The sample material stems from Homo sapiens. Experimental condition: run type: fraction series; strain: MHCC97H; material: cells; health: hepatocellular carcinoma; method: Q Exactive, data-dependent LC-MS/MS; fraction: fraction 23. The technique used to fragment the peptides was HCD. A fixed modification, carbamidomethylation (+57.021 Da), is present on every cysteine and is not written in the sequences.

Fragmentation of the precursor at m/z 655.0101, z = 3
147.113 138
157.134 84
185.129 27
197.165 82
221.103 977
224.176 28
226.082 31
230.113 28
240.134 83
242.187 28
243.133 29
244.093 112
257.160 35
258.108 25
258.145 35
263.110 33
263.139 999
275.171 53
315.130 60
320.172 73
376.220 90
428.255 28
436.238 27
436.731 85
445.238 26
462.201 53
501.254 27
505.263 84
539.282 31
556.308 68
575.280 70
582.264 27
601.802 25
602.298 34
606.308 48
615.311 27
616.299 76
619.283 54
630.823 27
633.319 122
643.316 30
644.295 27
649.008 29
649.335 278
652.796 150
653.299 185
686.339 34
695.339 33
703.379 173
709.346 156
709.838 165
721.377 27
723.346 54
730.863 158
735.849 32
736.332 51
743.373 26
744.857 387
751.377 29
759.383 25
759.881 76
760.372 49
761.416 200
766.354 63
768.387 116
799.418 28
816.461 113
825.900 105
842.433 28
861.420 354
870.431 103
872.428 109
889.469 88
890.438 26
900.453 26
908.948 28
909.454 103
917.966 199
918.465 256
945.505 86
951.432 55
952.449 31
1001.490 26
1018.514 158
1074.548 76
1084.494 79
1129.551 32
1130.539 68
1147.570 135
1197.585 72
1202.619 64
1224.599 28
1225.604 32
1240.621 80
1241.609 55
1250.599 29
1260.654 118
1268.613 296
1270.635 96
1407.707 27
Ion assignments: 147.113 = y1 | 275.171 = y2 | 376.220 = y3 | 505.263 = y4 | 633.319 = y5 | 761.416 = y6 | 889.469 = y7 | 445.238 = y7²⁺ | 1018.514 = y8 | 1147.570 = y9 | 1260.654 = y10 | 630.823 = y10²⁺ | 1407.707 = y11 | 768.387 = y12²⁺ | 825.900 = y13²⁺ | 861.420 = y14²⁺ | 917.966 = y15²⁺ | 242.187 = b2 | 428.255 = b4 | 556.308 = b5 | 703.379 = b6 | 816.461 = b7 | 945.505 = b8 | 1074.548 = b9 | 1202.619 = b10 | 601.802 = b10²⁺ | 908.948 = b15²⁺ | 257.160 = y2-H2O | 258.145 = y2-NH3 | 615.311 = y5-H2O | 616.299 = y5-NH3 | 436.238 = y7-H2O²⁺ | 436.731 = y7-NH3²⁺ | 1001.490 = y8-NH3 | 501.254 = y8-NH3²⁺ | 1129.551 = y9-H2O | 1130.539 = y9-NH3 | 759.383 = y12-H2O²⁺ | 759.881 = y12-NH3²⁺ | 909.454 = y15-NH3²⁺ | 224.176 = b2-H2O | 539.282 = b5-NH3 | 686.339 = b6-NH3 | 721.377 = b12-NH3²⁺ | 900.453 = b15-NH3²⁺ | 649.008 = precursor-H2O³⁺ | 649.335 = precursor-NH3³⁺ | 315.130 = int ADQ | 462.201 = int ADQF | 602.298 = b10²⁺ iso1 | 918.465 = y15²⁺ iso1
Matches:
- KLADQFLEEQKQETQK (confidence 0.99)
Chemical formula: C85H139N23O30; Calculated monoisotopic mass: 1962.0058 Da; Precursor error: +1.3 ppm; Species: Homo sapiens; Residues the ladder does not order: none